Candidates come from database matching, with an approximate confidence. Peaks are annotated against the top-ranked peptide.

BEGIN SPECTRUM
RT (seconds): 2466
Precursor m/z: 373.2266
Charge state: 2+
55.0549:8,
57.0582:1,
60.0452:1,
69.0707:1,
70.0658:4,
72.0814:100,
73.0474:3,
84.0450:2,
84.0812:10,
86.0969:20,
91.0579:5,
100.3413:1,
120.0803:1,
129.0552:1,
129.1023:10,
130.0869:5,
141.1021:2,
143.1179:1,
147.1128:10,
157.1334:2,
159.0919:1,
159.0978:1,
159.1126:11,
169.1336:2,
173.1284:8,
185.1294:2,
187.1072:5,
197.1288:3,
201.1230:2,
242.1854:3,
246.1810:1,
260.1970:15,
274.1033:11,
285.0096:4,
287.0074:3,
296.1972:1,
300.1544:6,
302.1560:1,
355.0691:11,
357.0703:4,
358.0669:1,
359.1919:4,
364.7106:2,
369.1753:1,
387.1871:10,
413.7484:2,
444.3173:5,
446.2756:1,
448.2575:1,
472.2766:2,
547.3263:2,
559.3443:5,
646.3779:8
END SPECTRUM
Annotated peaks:
147.1128	y1
260.1970	y2
444.3173	y4
559.3443	y5
646.3779	y6
187.1072	b2
129.1023	y1-H2O
130.0869	y1-NH3
242.1854	y2-H2O
159.1126	a2
364.7106	precursor-NH3++
157.1334	internal-AI-CO
185.1294	internal-AI
274.1033	internal-SDA
300.1544	internal-DAI
387.1871	internal-SDAI
60.0452	immonium S
72.0814	immonium V
84.0812	immonium K-NH3
86.0969	immonium L/I
Peptide: VSDAILK (99%)
Modifications: none; Theoretical neutral mass: 744.4382 Da; Explained intensity: 73%; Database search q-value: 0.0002; Species: Bacillus atrophaeus; Precursor neutral mass: 744.439 Da; Stretches of unproven order: A4-I5

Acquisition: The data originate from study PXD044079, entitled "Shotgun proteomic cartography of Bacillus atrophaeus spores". The biological source of the sample is Bacillus atrophaeus ATCC 9372. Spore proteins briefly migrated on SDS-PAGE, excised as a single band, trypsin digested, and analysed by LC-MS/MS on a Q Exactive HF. Conditions of this sample: strain: ATCC 9372; material: spores; extract: SDS-PAGE single band, trypsin digest. Proteins were cut into peptides with trypsin. The instrument was Q Exactive HF.